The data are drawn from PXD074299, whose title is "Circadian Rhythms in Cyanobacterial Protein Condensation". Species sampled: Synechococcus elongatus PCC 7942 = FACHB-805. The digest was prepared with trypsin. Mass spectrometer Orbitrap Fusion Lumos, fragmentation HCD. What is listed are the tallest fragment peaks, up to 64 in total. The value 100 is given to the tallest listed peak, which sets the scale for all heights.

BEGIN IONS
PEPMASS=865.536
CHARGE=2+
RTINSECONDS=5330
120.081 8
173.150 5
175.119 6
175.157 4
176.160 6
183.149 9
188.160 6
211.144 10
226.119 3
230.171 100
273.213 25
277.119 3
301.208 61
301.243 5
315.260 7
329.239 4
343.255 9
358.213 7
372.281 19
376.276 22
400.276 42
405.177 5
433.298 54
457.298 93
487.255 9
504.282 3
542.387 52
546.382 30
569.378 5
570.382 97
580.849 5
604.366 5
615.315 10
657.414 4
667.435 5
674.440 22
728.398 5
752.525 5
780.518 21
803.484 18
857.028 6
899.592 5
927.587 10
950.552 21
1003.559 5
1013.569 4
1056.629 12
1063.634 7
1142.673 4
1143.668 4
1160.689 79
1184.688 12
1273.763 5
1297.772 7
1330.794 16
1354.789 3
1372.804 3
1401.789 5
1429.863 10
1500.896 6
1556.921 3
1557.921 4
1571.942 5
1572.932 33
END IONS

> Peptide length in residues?
Residue count: 12.

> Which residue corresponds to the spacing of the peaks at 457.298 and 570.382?
Spacing 113.084 -> leucine or isoleucine (L/I), residue mass 113.084.

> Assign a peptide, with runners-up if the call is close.
[+229.1629]-AVGLPLFEQIGK[+229.1629] (confidence 99%)

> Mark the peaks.
120.081: immonium F | 183.149: LP-28 internal | 211.144: LP internal | 230.171: whole tag | 273.213: a1 | 277.119: FE internal | 301.208: b1 | 358.213: PLF internal | 372.281: a2 | 376.276: y1 | 400.276: b2 | 405.177: FEQ internal | 433.298: y2 | 457.298: b3 | 487.255: PLFE internal | 542.387: a4 | 546.382: y3 | 570.382: b4 | 580.849: y8^2 | 615.315: PLFEQ internal | 657.414: y4-17 | 667.435: b5 | 674.440: y4 | 728.398: PLFEQI internal | 752.525: a6 | 780.518: b6 | 803.484: y5 | 857.028: precursor-17^2 | 899.592: a7 | 927.587: b7 | 950.552: y6 | 1056.629: b8 | 1063.634: y7 | 1142.673: y8-18 | 1143.668: y8-17 | 1160.689: y8 | 1184.688: b9 | 1273.763: y9 | 1297.772: b10 | 1330.794: y10 | 1354.789: b11 | 1429.863: y11

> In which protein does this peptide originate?
HTH-type transcriptional activator CmpR (cmpR, Q9F1R2), residues 45 to 56.